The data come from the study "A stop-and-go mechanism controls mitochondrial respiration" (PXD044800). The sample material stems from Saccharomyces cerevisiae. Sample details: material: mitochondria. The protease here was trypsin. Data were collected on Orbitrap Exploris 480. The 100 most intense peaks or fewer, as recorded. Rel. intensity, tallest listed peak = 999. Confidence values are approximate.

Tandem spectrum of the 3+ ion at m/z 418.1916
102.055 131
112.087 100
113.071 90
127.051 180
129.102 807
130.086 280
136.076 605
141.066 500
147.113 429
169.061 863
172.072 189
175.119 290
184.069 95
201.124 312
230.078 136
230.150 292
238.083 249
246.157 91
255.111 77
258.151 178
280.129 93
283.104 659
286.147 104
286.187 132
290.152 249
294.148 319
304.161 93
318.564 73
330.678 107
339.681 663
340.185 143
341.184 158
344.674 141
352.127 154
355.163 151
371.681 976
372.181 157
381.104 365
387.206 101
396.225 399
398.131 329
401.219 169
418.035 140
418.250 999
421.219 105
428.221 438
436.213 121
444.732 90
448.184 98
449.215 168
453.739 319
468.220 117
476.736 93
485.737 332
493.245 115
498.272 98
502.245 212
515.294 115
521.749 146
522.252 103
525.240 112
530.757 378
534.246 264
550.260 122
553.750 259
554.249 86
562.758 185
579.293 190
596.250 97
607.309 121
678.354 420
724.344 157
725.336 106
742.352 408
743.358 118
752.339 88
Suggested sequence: (-18.01)-EGNDLYREM(+15.99)K
Estimated confidence: 75%
Alternatives: none in contention
Interpreted peaks: 147.11: y1, 294.15: y2, 579.29: y4, 290.15: y4 2+, 742.35: y5, 371.68: y5 2+, 428.22: y6 2+, 485.74: y7 2+, 169.06: b2, 283.10: b3, 398.13: b4, 129.10: y1-H2O, 130.09: y1-NH3, 230.15: y2-CH4SO, 515.29: y4-CH4SO, 258.15: y4-CH4SO 2+, 678.35: y5-CH4SO, 724.34: y5-H2O, 725.34: y5-NH3, 339.68: y5-CH4SO 2+, 396.23: y6-CH4SO 2+, 453.74: y7-CH4SO 2+, 476.74: y7-H2O 2+, 534.25: y8-NH3 2+, 562.76: y9-NH3 2+, 381.10: b4-NH3, 141.07: a2, 255.11: a3, 172.07: int(GN), 230.08: int(ND), 449.22: int(YRE), 596.25: int(YREM(+15.99)), 102.06: imm E, 112.09: imm R-NH3, 136.08: imm Y, 340.19: y5-CH4SO 2+ M+1, 372.18: y5 2+ M+1, 743.36: y5 M+1